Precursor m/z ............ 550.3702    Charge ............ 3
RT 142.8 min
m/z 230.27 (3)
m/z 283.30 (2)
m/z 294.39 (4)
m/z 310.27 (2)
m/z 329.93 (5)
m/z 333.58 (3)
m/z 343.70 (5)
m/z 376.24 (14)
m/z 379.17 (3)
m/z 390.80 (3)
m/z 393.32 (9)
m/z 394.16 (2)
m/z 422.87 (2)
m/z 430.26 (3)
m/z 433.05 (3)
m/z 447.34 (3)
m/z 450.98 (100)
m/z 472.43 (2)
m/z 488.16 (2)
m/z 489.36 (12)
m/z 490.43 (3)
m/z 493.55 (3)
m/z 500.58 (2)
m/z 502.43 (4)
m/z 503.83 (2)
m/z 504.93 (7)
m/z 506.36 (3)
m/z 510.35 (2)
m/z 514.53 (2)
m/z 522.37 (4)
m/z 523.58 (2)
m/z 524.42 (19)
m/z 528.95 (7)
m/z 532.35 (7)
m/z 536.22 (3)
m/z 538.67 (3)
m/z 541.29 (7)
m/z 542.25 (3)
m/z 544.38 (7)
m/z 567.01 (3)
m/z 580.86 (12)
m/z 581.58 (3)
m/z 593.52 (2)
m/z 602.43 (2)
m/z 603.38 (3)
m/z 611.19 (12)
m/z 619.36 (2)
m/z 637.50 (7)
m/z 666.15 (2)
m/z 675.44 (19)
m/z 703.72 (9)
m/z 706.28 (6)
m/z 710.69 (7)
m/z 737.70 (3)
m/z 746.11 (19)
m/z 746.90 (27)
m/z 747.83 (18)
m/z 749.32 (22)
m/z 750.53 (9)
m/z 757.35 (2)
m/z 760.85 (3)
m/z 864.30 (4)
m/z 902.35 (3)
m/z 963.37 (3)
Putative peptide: (tmt)-K(tmt)VVDFLLK(tmt)
Posterior probability: 0.99
Mods: a TMT 6/10/11-plex tag on the N-terminus, a TMT 6/10/11-plex tag on K1 and a TMT 6/10/11-plex tag on K8; Calculated mass: 1648.0896 Da; Mass error: -0.5 ppm; Explained intensity: 44%; Bonds covered: 6 of 7; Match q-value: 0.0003; Stretches of unproven order: K1-V2
Ions assigned: y1 at 376.24, b3(2+) at 393.32, b4(2+) at 450.98, y2 at 489.36, y2 M+1 at 490.43, b5(2+) at 524.42, b6(2+) at 580.86, y3 at 602.43, b7(2+) at 637.50, y4 at 749.32, y5 at 864.30, y6 at 963.37

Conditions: The sample was sourced from Homo sapiens. Experimental condition: run type: fraction series; material: hiPSC-derived pancreatic endocrine cells and adult pancreatic islets (mixed in TMT pool); extract: basic pH reversed-phase peptide fraction. Proteins were subjected to digestion with trypsin. The instrument in this experiment was Orbitrap Fusion; ions were fragmented by CID. Fragment m/z values are accurate only to about 0.5.